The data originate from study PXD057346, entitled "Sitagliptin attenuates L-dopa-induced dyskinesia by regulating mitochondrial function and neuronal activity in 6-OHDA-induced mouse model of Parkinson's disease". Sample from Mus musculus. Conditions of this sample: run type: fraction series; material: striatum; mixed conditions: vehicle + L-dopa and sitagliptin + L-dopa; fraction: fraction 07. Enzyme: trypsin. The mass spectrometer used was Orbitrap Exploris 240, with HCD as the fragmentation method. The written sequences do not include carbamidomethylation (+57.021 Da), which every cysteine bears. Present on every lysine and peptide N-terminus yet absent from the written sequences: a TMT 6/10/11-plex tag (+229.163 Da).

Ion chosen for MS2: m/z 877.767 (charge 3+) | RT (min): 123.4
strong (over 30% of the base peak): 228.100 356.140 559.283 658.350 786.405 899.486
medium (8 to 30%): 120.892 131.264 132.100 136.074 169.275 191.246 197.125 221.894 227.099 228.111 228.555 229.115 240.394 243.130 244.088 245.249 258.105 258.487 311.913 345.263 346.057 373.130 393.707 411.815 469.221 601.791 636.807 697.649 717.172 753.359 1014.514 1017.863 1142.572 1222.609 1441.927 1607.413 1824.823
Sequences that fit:
1. DVDVQIDQEAYLPEEIAGGVEI 90%
Intensity explained: 58%; Bond coverage: 7 of 21; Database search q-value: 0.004; From protein: V-type proton ATPase subunit E 1 (Atp6v1e1, P50518); Position in protein: 162-183; Neutral mass: 2630.279 Da; Order not shown by the fragments: D1-D3, E9-E21
Fragment matches: b(5) = 786.405 | b(3) = 559.283 | b(4) = 658.350 | internal PEE = 356.140 | b(6) = 899.486 | b(7) = 1014.514 | internal PE = 227.099 | imm Y = 136.074 | internal LPEE = 469.221 | y(2)-H2O = 243.130 | internal DQE = 373.130 | internal ID = 229.115 | internal QE = 258.105 | y(1) = 132.100 | b(8) = 1142.572 | internal DQ = 244.088